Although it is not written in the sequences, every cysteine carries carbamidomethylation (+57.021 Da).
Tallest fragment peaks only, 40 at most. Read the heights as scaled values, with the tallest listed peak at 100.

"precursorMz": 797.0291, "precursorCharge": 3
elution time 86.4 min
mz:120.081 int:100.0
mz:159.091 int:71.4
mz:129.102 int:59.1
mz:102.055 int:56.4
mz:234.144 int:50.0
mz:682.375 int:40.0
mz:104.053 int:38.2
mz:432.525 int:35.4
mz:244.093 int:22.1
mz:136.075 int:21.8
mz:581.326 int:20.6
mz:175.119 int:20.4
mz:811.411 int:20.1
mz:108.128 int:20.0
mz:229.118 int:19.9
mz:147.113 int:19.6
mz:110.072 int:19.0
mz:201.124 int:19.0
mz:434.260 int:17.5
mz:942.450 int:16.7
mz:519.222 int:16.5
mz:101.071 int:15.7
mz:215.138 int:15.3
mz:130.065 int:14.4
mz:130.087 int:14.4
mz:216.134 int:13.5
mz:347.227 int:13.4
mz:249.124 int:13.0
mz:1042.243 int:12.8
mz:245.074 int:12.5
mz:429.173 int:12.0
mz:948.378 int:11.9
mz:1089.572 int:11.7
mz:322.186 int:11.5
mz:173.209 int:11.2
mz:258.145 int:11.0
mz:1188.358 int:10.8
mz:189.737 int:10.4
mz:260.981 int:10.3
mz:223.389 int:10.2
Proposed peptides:
* DKGSMWDQLEDAAMETFSLSK: 0.99
Calculated monoisotopic mass: 2388.0614 Da
Precursor mass error: +1.7 ppm
Bonds covered: 10 of 20
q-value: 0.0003
Protein: MAP kinase-activating death domain protein (Madd, Q80U28)
Protein positions: 1288-1308
Precursor neutral mass: 2388.065 Da
Residues whose order the peaks leave open: D1-M5, W6-Q8, L9-A13
Peak identities: 101.071 = imm Q, 102.055 = imm E, 104.053 = imm M, 120.081 = imm F, 129.102 = y1-H2O, 130.087 = y1-NH3, 147.113 = y1, 159.091 = imm W, 201.124 = internal SL, 216.134 = a2, 234.144 = y2, 244.093 = internal DQ, 245.074 = internal ED, 249.124 = internal TF, 347.227 = y3, 434.260 = y4, 519.222 = b5, 581.326 = y5, 682.375 = y6, 811.411 = y7, 942.450 = y8, 948.378 = b8

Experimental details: In terms of species, the sample is from Mus musculus. Sample conditions: strain: C57BL/6J; material: hippocampus; time: 7 days after status epilepticus induction. The peptides come from proteins digested with trypsin. Instrument for these spectra: Q Exactive.